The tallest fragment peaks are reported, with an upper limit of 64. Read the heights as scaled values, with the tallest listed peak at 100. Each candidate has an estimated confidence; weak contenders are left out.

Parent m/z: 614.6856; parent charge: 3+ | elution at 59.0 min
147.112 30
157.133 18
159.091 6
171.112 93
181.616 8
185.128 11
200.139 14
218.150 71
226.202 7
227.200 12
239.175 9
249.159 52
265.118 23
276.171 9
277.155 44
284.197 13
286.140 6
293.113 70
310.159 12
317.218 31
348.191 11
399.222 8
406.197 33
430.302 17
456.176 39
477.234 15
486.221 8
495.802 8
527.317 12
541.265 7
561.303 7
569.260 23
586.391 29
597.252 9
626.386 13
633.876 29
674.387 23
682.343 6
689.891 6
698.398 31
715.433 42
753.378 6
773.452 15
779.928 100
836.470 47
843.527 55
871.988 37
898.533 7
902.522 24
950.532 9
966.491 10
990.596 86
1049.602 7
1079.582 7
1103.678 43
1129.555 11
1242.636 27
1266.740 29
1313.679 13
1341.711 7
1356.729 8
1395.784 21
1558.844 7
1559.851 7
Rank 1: VAIYEYLFKEGVIVAK (prob. 65%); or VAIYEYLFKEGVLVAK (prob. 35%)
I/L variants: identical fragment masses.
Interpreted peaks, assuming the first: y1 (147.112); AI-CO internal (157.133); b2 (171.112); AI internal (185.128); y2-H2O (200.139); y2 (218.150); IY-CO internal (249.159); YE-CO internal (265.118); FK internal (276.171); IY internal (277.155); b3 (284.197); EGV internal (286.140); YE internal (293.113); y3 (317.218); AIY internal (348.191); EGVI internal (399.222); IYE internal (406.197); y4 (430.302); YEY internal (456.176); AIYE internal (477.234); y9++ (495.802); IYEY internal (569.260); y6 (586.391); y11++ (633.876); y12++ (698.398); y7 (715.433); y13++ (779.928); y14++ (836.470); y8 (843.527); y15++ (871.988); y9 (990.596); y10 (1103.678); y11 (1266.740); b11 (1313.679); y12 (1395.784); y13 (1558.844); y13 isotope (1559.851)

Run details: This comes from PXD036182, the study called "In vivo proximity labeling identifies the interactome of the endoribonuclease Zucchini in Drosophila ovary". Source organism: Drosophila melanogaster. Experimental condition: material: ovary; extract: streptavidin-enriched biotinylated peptides. The peptides result from digestion with trypsin. Fragment spectra were generated by HCD and measured on Orbitrap Eclipse.